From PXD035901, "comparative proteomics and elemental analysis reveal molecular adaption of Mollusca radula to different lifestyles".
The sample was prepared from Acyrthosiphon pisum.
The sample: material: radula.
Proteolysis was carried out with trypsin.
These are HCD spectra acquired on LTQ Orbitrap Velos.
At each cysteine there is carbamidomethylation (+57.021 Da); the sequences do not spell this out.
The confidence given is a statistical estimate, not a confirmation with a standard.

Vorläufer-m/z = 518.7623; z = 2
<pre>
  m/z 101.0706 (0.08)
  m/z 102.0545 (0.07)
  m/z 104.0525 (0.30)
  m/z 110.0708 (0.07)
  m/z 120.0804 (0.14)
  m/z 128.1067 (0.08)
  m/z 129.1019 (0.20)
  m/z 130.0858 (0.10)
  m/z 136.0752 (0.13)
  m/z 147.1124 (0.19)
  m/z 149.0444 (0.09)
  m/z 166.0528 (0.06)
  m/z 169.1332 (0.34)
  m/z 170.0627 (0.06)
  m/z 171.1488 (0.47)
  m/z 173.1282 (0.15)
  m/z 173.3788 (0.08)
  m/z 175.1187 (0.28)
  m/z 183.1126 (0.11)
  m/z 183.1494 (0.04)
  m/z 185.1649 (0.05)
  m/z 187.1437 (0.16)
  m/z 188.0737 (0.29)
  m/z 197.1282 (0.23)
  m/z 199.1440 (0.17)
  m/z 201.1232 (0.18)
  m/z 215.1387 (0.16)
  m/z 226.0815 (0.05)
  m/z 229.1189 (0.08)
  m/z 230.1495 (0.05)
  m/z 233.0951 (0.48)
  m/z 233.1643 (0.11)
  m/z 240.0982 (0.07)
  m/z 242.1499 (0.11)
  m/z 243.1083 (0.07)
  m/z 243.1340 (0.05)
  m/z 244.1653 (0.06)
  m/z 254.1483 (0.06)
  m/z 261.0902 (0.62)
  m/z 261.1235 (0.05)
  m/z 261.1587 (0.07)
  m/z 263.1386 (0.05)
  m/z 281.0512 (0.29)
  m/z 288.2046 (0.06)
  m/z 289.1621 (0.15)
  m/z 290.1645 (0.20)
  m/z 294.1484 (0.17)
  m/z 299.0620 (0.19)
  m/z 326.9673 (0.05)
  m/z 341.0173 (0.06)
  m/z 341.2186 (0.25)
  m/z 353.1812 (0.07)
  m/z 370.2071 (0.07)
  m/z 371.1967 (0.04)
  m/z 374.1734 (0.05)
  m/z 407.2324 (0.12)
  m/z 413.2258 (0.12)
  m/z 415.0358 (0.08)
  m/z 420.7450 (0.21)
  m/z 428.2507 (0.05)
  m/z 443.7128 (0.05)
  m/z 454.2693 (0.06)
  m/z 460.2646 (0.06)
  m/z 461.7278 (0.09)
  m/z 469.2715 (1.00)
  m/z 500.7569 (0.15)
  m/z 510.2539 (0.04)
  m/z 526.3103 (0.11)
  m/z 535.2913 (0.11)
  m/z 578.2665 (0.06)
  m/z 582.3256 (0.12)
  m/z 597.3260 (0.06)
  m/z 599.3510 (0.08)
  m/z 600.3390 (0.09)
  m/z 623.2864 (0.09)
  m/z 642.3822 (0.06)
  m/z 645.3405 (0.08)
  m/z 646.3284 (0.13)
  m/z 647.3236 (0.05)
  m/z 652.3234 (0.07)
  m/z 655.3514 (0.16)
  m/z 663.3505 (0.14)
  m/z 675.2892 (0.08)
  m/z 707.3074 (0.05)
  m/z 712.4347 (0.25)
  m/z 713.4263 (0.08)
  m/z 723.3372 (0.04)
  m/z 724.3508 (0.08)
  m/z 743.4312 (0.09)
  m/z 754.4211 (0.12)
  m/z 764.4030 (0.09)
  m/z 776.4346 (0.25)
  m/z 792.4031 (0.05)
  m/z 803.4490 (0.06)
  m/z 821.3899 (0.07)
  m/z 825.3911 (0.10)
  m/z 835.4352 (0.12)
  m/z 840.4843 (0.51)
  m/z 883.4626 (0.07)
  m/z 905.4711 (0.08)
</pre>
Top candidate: MEIQQIM[Oxidation]K (favoured, 80%); else MELQQIM[Oxidation]K (outside chance, 20%)
The I/L forms fit the peaks equally well.
Measured neutral mass: 1035.510 Da
Peak assignments for the first candidate: {"101.0706": "imm. Q", "102.0545": "imm. E", "104.0525": "imm. M", "129.1019": "y1-H2O", "130.0858": "y1-NH3", "147.1124": "y1", "230.1495": "y2-CH4SO", "233.0951": "a2", "261.0902": "b2", "294.1484": "y2", "370.2071": "int(IQQ)", "374.1734": "b3", "407.2324": "y3", "510.2539": "precursor-NH3(2+)", "535.2913": "y4", "599.3510": "y5-CH4SO", "646.3284": "y5-NH3", "663.3505": "y5", "712.4347": "y6-CH4SO", "776.4346": "y6", "905.4711": "y7"}